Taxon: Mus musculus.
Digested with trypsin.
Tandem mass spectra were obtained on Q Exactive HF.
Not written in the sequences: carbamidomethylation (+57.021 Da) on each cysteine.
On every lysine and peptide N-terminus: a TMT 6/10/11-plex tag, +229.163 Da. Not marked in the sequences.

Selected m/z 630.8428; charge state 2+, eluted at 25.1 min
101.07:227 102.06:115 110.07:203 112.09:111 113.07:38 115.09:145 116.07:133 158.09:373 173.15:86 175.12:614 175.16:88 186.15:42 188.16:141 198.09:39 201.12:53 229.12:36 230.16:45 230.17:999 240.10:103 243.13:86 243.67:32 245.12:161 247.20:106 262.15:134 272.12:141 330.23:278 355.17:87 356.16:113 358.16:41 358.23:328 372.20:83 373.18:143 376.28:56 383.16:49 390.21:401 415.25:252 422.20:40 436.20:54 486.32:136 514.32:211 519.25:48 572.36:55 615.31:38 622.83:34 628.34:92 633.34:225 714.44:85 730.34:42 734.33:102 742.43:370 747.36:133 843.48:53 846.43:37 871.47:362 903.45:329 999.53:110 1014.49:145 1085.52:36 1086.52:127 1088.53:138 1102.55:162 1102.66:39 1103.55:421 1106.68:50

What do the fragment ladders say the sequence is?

A neutral mass of 1259.671 Da follows from the precursor at m/z 630.8428 with charge 2+.

y ions in order from the C-terminus, measured from water plus a proton (19.018):
y1 175.12: +156.10 = R
y2 262.15: +87.03 = S
y3 390.21: +128.06 = Q
y4 519.25: +129.04 = E
y6 747.36: +228.11 = maybe D + L/I, or E + V, or M + P; order not shown
y7 846.43: +99.07 = V
y8 903.45: +57.02 = G
Remaining mass between the last y ion and MH+: 357.23 = Q with the terminal +229.16

b series, N-terminal end first, starting from the mass of a proton (1.007):
b1 358.23: +357.22 = Q with the terminal +229.16
b2 415.25: +57.02 = G
b3 514.32: +99.07 = V
b5 742.43: +228.11 = maybe D + L/I, or E + V, or M + P; order not shown
b6 871.47: +129.04 = E
b7 999.53: +128.06 = Q
Last b ion to whole peptide (MH+, less water): 243.14 = maybe R + S; order not shown

Reading, N- to C-terminus: QGV<228.11>EQSR (unresolved stretches are given as masses).

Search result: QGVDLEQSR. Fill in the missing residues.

228.11 Da is DL, whose residues add up to 228.111.
Peptide mass: 1259.667 Da (calculated).

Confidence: almost certain, 99%
Matched peaks: {"101.07": "immonium Q", "102.06": "immonium E", "112.09": "immonium R-NH3", "158.09": "y1-NH3", "175.12": "y1", "201.12": "internal-DL-CO", "229.12": "internal-DL", "230.17": "tag ion", "243.13": "internal-LE", "245.12": "y2-NH3", "262.15": "y2", "272.12": "internal-GVD", "330.23": "a1", "358.16": "internal-DLE", "358.23": "b1", "372.20": "y3-H2O", "373.18": "y3-NH3", "390.21": "y3", "415.25": "b2", "486.32": "a3", "514.32": "b3", "519.25": "y4", "615.31": "y5-NH3", "714.44": "a5", "730.34": "y6-NH3", "742.43": "b5", "747.36": "y6", "843.48": "a6", "846.43": "y7", "871.47": "b6", "903.45": "y8", "999.53": "b7"}